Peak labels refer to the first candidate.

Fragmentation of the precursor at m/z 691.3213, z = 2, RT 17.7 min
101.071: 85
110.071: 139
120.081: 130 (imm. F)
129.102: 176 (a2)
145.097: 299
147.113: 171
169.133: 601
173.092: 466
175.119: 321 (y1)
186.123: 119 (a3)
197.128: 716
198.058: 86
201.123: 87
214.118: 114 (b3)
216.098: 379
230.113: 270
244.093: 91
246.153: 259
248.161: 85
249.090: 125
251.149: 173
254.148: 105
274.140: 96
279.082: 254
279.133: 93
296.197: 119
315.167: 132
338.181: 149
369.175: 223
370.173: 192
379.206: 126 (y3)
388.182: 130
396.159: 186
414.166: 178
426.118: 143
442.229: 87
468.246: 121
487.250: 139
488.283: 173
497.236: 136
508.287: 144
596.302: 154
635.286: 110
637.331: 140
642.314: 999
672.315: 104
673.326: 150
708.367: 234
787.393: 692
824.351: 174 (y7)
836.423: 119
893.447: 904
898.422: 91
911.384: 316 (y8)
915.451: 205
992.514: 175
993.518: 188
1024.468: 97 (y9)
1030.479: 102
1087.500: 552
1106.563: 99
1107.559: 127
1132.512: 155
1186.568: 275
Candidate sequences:
#1 VGGGSLSSENDGFR (0.90)
PTMs: none
Theoretical neutral mass: 1380.6270 Da
Mass error: +0.8 ppm
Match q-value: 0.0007
Residues whose order the peaks leave open: V1-G3, G4-S5, S8-D11, G12-F13

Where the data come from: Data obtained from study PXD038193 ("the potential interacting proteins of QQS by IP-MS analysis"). The sample material stems from Arabidopsis thaliana. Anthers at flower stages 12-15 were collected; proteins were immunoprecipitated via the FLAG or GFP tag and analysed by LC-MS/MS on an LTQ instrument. Experimental condition: material: anthers; time: flower stage 12-15; genotype: QQS overexpression (35S:QQS-Flag); extract: anti-FLAG immunoprecipitation. Digested with trypsin. Measured on LTQ (HCD).